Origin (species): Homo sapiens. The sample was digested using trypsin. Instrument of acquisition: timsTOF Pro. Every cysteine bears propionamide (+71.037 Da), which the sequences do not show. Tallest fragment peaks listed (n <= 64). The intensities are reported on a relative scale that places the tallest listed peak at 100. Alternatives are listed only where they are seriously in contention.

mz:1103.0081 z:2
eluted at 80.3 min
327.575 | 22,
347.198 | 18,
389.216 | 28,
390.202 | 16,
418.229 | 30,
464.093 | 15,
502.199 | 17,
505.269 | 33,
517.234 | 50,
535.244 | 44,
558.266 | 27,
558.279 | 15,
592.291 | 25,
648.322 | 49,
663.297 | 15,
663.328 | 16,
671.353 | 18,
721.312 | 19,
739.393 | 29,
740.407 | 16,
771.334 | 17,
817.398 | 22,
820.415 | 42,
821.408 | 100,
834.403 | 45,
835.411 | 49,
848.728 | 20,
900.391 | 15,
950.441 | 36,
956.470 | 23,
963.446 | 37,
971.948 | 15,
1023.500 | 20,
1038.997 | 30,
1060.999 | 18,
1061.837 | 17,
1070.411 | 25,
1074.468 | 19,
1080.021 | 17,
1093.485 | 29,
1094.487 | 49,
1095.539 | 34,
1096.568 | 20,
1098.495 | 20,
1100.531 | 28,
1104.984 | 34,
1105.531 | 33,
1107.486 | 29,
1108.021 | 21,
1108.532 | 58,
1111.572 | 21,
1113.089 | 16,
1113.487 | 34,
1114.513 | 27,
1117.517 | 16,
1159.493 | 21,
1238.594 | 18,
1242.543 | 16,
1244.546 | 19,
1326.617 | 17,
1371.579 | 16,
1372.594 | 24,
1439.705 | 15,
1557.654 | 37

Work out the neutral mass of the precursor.
The m/z less the proton mass (1.00728), all multiplied by 2, is 2204.002 Da.

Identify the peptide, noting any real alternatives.
ELYELWEEYETQSSAEAK
Confidence: almost certain
Other possibilities: -

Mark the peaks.
347.198 (y3); 418.229 (y4); 505.269 (y5); 592.291 (y6); 821.408 (y8); 950.441 (y9); 1113.487 (y10); 1242.543 (y11); 1371.579 (y12); 1557.654 (y13); 900.391 (y15(2+)); 535.244 (b4); 648.322 (b5); 834.403 (b6); 963.446 (b7); 517.234 (b4-H2O); 1074.468 (b8-H2O); 1094.487 (prec-NH3(2+)); 1372.594 (y12 iso1)

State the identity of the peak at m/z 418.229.
Ion y4 is the peak at m/z 418.229: the last 4 residues (AEAK), charge 1+.